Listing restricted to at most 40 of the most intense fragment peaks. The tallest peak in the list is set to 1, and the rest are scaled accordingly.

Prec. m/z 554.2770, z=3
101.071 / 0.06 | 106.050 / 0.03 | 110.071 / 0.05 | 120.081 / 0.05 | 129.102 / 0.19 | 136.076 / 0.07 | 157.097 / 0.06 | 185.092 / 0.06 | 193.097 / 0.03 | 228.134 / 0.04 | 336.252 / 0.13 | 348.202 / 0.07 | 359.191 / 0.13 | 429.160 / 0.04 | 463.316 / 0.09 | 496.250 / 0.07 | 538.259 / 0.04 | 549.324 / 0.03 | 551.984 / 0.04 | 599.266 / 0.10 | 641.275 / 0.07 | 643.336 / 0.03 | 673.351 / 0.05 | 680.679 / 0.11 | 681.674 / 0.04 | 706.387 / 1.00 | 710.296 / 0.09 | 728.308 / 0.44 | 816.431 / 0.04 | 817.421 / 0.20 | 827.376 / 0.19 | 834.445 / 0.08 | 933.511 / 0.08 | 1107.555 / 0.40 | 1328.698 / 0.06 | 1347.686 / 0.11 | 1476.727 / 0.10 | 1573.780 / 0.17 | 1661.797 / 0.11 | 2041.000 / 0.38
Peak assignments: 359.19 y3 +PDK | 496.25 y4 +H | 706.39 y6 +PL | 834.45 y7 +Q | 933.51 y8 +V | 1347.69 y12 | 1476.73 y13 +E | 1573.78 y14 +P | 185.09 b2 +SP | 429.16 b4 +ED | 599.27 b6 +GL | 728.31 b7 +E | 827.38 b8 +V | 129.10 y1-H2O | 816.43 y7-H2O | 817.42 y7-NH3 | 710.30 b7-H2O | 157.10 a2 | 228.13 VQ internal | 348.20 PLH internal | 641.28 PEDGLE internal | 101.07 imm Q | 110.07 imm H
Match: SPEDGLEVQPLHPDK
Confidence: 0.99
Modified residues: none
Elemental formula: C72H113N19O26
Mass error: -0.7 ppm
Explained intensity: 67%
Bonds covered: 10 of 14
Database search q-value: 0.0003
Measured neutral mass: 1659.809 Da

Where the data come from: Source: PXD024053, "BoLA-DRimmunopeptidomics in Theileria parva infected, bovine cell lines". The sample under study is from Bos taurus. Was there a digestion step? No, the peptides were measured without protease treatment.